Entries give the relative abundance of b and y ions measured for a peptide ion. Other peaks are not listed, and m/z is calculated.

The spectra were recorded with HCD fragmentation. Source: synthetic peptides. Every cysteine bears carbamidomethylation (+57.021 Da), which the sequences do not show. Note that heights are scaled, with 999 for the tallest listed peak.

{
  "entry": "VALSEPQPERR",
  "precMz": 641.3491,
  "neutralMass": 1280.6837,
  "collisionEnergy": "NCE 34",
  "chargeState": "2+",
  "peakList": {"171.113": [403, "b2"],"175.119": [458, "y1"],"284.197": [113, "b3"],"331.220": [352, "y2"],"371.229": [66, "b4"],"391.717": [999, "y6++"],"456.238": [50, "y7++"],"499.754": [135, "y8++"],"500.271": [78, "b5"],"556.296": [243, "y9++"],"557.315": [186, "y4"],"591.815": [283, "y10++"],"597.324": [9, "b6"],"685.374": [10, "y5"],"725.383": [15, "b7"],"782.427": [354, "y6"],"911.469": [39, "y7"],"951.478": [36, "b9"],"998.501": [133, "y8"],"1107.579": [121, "b10"],"1111.585": [51, "y9"],"1182.623": [11, "y10"]}
}

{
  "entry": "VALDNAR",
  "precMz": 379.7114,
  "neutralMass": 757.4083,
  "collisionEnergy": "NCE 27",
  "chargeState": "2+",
  "peakList": {"171.113": [276, "b2"],"175.119": [26, "y1"],"246.156": [15, "y2"],"284.197": [7, "b3"],"294.659": [75, "y5++"],"330.177": [9, "y6++"],"360.199": [195, "y3"],"399.224": [3, "b4"],"475.226": [471, "y4"],"588.310": [999, "y5"],"659.347": [610, "y6"]}
}

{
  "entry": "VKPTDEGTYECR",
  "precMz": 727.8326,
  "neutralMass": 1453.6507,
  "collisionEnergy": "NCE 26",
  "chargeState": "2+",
  "peakList": {"228.171": [155, "b2"],"335.150": [38, "y2"],"464.192": [15, "y3"],"541.298": [16, "b5"],"614.251": [999, "y10++"],"670.341": [18, "b6"],"678.298": [156, "y11++"],"727.362": [73, "b7"],"785.325": [48, "y6"],"914.367": [59, "y7"],"1029.394": [72, "y8"],"1130.442": [66, "y9"],"1227.495": [690, "y10"]}
}

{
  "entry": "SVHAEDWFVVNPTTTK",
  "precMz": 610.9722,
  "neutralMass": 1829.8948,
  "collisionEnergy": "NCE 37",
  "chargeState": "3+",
  "peakList": {"147.113": [999, "y1"],"274.158": [185, "y5++"],"324.167": [368, "b3"],"349.208": [241, "y3"],"395.204": [301, "b4"],"524.246": [246, "b5"],"547.309": [960, "y5"],"639.273": [654, "b6"],"661.352": [525, "y6"],"760.420": [558, "y7"],"825.353": [621, "b7"],"859.488": [412, "y8"],"972.421": [373, "b8"]}
}

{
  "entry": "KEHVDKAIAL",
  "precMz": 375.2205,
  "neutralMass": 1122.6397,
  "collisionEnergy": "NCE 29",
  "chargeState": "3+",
  "peakList": {"132.102": [999, "y1"],"198.106": [47, "b3++"],"203.139": [386, "y2"],"369.201": [92, "b6++"],"395.204": [263, "b3"],"404.719": [217, "b7++"],"461.261": [87, "b8++"],"494.272": [78, "b4"],"496.780": [134, "b9++"],"498.280": [175, "y9++"],"515.355": [101, "y5"],"609.299": [138, "b5"],"630.382": [132, "y6"],"737.394": [64, "b6"],"808.431": [155, "b7"]}
}